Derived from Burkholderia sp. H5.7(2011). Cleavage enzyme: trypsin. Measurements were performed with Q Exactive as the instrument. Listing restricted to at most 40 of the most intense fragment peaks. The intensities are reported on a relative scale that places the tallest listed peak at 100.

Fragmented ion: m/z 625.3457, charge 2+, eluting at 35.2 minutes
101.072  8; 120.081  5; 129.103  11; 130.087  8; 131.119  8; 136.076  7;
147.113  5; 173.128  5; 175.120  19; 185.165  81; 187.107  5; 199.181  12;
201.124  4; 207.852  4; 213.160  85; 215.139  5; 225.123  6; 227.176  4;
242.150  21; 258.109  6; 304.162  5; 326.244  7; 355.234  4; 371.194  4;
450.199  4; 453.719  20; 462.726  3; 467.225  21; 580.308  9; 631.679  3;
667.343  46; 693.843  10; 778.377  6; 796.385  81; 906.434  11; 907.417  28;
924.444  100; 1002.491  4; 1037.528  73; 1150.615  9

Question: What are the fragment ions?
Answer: y1 +R at 175.120; y2 +E at 304.162; y3 +Y at 467.225; y4 +I at 580.308; y5 +S at 667.343; y6 +E at 796.385; y7 +Q at 924.444; y7^2 at 462.726; y8 +I at 1037.528; y9 +L at 1150.615; b2 +VL at 213.160; b3 +I at 326.244; y3-17 at 450.199; y6-18 at 778.377; y7-18 at 906.434; y7-17 at 907.417; y7-18^2 at 453.719; a2 at 185.165; internal SI-28 at 173.128; internal LI-28 at 199.181; internal SI at 201.124; internal LI at 227.176; internal IQ at 242.150; internal QE at 258.109; internal LIQ at 355.234; internal IQE at 371.194; Imm-Q at 101.072; Imm-Y at 136.076

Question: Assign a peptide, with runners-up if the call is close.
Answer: VLIQESIYER - 99%

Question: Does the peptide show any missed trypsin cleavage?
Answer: There are none.

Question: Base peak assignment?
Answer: mz=924.444; ion=y7; description=the last 7 residues (QESIYER), charge 1+

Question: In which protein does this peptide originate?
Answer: Aldehyde dehydrogenase (BW685_30030, A0A1R1J364, Burkholderia ubonensis), residues 309 to 318; number of other genes with the same peptide: 5.

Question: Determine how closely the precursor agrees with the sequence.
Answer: m/z (calc) = 625.3430; error = +4.4 ppm.